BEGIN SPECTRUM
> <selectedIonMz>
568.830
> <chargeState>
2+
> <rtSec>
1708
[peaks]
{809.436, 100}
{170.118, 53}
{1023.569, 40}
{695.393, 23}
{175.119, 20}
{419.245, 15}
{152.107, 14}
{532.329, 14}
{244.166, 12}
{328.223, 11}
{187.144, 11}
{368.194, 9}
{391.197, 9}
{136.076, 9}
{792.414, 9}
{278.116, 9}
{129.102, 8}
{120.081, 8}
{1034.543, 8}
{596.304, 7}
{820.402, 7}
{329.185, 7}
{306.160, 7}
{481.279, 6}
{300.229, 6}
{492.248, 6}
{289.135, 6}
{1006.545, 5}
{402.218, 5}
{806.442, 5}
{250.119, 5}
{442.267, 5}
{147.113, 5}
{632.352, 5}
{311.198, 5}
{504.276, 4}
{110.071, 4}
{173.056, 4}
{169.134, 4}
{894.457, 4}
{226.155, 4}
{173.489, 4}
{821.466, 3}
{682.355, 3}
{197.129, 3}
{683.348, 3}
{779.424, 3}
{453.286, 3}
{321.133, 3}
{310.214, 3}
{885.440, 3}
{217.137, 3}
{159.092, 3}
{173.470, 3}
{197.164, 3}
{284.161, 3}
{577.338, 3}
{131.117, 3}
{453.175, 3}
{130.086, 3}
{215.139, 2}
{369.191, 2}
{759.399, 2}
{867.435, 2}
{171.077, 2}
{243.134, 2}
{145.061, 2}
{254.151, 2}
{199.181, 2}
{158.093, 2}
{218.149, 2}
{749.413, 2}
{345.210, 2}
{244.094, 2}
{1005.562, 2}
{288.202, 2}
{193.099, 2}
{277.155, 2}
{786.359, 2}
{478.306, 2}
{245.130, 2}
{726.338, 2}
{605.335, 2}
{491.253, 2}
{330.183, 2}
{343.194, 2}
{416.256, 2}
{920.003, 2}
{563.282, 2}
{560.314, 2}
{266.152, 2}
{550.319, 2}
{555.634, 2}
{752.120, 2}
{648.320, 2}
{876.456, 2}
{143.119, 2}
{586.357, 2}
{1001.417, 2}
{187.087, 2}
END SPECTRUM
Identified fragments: 175.12: y1 +R, 306.16: y2 +M, 419.25: y3 +L, 532.33: y4 +I, 695.39: y5 +Y, 809.44: y6 +N, 1023.57: y7 +K[+86.0368], 328.22: b2 +IK[+86.0368], 442.27: b3 +N, 605.34: b4 +Y, 416.26: b6++ +IL, 158.09: y1-NH3, 289.14: y2-NH3, 402.22: y3-NH3, 792.41: y6-NH3, 1006.55: y7-NH3, 310.21: b2-H2O, 311.20: b2-NH3, 300.23: a2, 577.34: a4, 560.31: parent-NH3++, 250.12: internal NY-CO, 277.16: internal YI, 278.12: internal NY, 329.19: internal K[+86.0368]N, 391.20: internal NYI, 492.25: internal K[+86.0368]NY, 136.08: immonium Y
Candidates:
1. IK[+86.0368]NYILMR, probability 90%
Mods: hydroxyisobutyrylation on K2 | Molecular formula: C52H89N13O13S | Monoisotopic mass: 1135.6424 Da | Bonds covered: 7 of 7 | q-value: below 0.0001 | Order not fixed by the main ion series: none

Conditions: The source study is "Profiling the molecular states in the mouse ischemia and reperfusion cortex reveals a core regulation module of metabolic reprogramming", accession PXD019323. This one is from Mus musculus. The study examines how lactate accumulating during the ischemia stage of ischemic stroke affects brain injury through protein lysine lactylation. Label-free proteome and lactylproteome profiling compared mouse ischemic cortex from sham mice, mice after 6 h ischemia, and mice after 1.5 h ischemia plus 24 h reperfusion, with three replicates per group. Digested with trypsin. The spectra come from Q Exactive Plus, and fragmentation was by HCD.